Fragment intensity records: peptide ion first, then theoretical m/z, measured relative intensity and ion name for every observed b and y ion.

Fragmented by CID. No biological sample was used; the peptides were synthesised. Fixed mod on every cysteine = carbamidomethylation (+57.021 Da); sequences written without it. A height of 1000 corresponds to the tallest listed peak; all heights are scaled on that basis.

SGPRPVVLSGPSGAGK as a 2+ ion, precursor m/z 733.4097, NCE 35
{204.134, 4} <y2>
{242.114, 31} <b3>
{275.171, 87} <y3>
{332.193, 171} <y4>
{387.211, 11} <y9^2>
{398.215, 212} <b4>
{403.748, 24} <b8^2>
{419.225, 48} <y5>
{447.264, 13} <b9^2>
{475.775, 24} <b10^2>
{486.280, 10} <y11^2>
{495.267, 19} <b5>
{516.278, 310} <y6>
{524.301, 51} <b11^2>
{534.806, 19} <y12^2>
{567.817, 34} <b12^2>
{573.299, 469} <y7>
{594.336, 200} <b6>
{596.328, 54} <b13^2>
{612.857, 7} <y13^2>
{631.846, 85} <b14^2>
{660.331, 606} <y8>
{660.357, 606} <b15^2>
{661.383, 292} <y14^2>
{689.894, 62} <y15^2>
{693.404, 621} <b7>
{773.415, 420} <y9>
{806.488, 1000} <b8>
{872.484, 191} <y10>
{893.520, 614} <b9>
{950.542, 716} <b10>
{971.552, 26} <y11>
{1047.595, 37} <b11>
{1068.605, 559} <y12>
{1134.627, 252} <b12>
{1191.648, 248} <b13>
{1224.706, 9} <y13>
{1262.685, 643} <b14>
{1319.707, 329} <b15>
{1321.759, 17} <y14>
{1378.780, 1} <y15>

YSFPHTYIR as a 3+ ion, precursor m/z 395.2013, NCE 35
{144.605, 1} <y2^2>
{175.119, 11} <y1>
{226.137, 1} <y3^2>
{251.103, 165} <b2>
{276.661, 9} <y4^2>
{288.203, 14} <y2>
{316.645, 80} <b5^2>
{345.190, 302} <y5^2>
{367.169, 18} <b6^2>
{451.266, 28} <y3>
{467.251, 704} <y7^2>
{495.224, 6} <b4>
{505.243, 1} <b8^2>
{510.767, 1000} <y8^2>
{552.314, 118} <y4>
{632.283, 5} <b5>
{689.373, 17} <y5>
{733.330, 1} <b6>
{786.426, 25} <y6>
{896.394, 1} <b7>
{933.494, 1} <y7>
{1009.478, 1} <b8>

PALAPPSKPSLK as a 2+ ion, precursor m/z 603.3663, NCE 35
{169.097, 4} <b2>
{260.197, 4} <y2>
{282.181, 211} <b3>
{330.208, 5} <y6^2>
{347.229, 1} <y3>
{353.218, 241} <b4>
{378.734, 4} <y7^2>
{427.261, 123} <y8^2>
{430.255, 3} <b9^2>
{444.282, 39} <y4>
{450.271, 31} <b5>
{462.779, 25} <y9^2>
{473.771, 4} <b10^2>
{519.321, 72} <y10^2>
{530.313, 9} <b11^2>
{547.324, 6} <b6>
{554.840, 45} <y11^2>
{572.377, 12} <y5>
{634.356, 7} <b7>
{659.409, 10} <y6>
{756.461, 56} <y7>
{762.451, 20} <b8>
{853.514, 1000} <y8>
{859.504, 3} <b9>
{924.551, 150} <y9>
{946.536, 3} <b10>
{1037.635, 40} <y10>
{1059.620, 26} <b11>
{1108.672, 6} <y11>

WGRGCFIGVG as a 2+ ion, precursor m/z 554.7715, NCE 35
{175.108, 17} <y2>
{232.129, 36} <y3>
{244.108, 5} <b2>
{345.213, 25} <y4>
{382.668, 8} <b6^2>
{400.209, 16} <b3>
{433.221, 5} <y8^2>
{439.211, 93} <b7^2>
{457.231, 6} <b4>
{467.721, 278} <b8^2>
{492.282, 19} <y5>
{517.255, 1000} <b9^2>
{617.261, 28} <b5>
{652.312, 2} <y6>
{709.334, 3} <y7>
{764.330, 70} <b6>
{865.435, 7} <y8>
{877.414, 294} <b7>
{922.456, 10} <y9>
{934.435, 143} <b8>

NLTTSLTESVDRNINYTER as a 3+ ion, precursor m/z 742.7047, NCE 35
{228.134, 41} <b2>
{304.162, 1} <y2>
{329.182, 14} <b3>
{341.661, 3} <y5^2>
{405.209, 5} <y3>
{430.230, 3} <b4>
{517.262, 6} <b5>
{533.275, 11} <y8^2>
{568.273, 13} <y4>
{590.789, 12} <y9^2>
{630.346, 16} <b6>
{640.323, 9} <y10^2>
{659.336, 11} <b12^2>
{682.315, 50} <y5>
{683.839, 31} <y11^2>
{716.357, 29} <b13^2>
{731.393, 209} <b7>
{772.899, 30} <b14^2>
{795.400, 9} <y6>
{798.884, 98} <y13^2>
{855.426, 59} <y14^2>
{860.436, 5} <b8>
{898.942, 105} <y15^2>
{909.442, 7} <y7>
{911.453, 6} <b16^2>
{947.468, 3} <b9>
{949.466, 388} <y16^2>
{961.976, 14} <b17^2>
{999.990, 1000} <y17^2>
{1026.498, 6} <b18^2>
{1046.536, 1} <b10>
{1056.532, 4} <y18^2>
{1065.544, 4} <y8>
{1161.563, 2} <b11>
{1317.664, 2} <b12>
{1544.792, 1} <b14>

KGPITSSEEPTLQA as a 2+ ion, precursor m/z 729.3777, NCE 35
{218.114, 41} <y2>
{283.176, 4} <b3>
{331.198, 59} <y3>
{336.190, 3} <b7^2>
{396.261, 50} <b4>
{432.245, 10} <y4>
{465.232, 5} <b9^2>
{497.308, 24} <b5>
{529.298, 273} <y5>
{564.283, 99} <b11^2>
{584.340, 40} <b6>
{620.825, 296} <b12^2>
{658.341, 135} <y6>
{684.854, 1000} <b13^2>
{787.383, 10} <y7>
{800.415, 93} <b8>
{874.415, 16} <y8>
{929.457, 462} <b9>
{961.447, 22} <y9>
{1026.510, 14} <b10>
{1062.495, 40} <y10>
{1127.558, 120} <b11>
{1175.579, 1} <y11>
{1240.642, 491} <b12>
{1272.632, 8} <y12>
{1329.653, 17} <y13>
{1368.701, 1} <b13>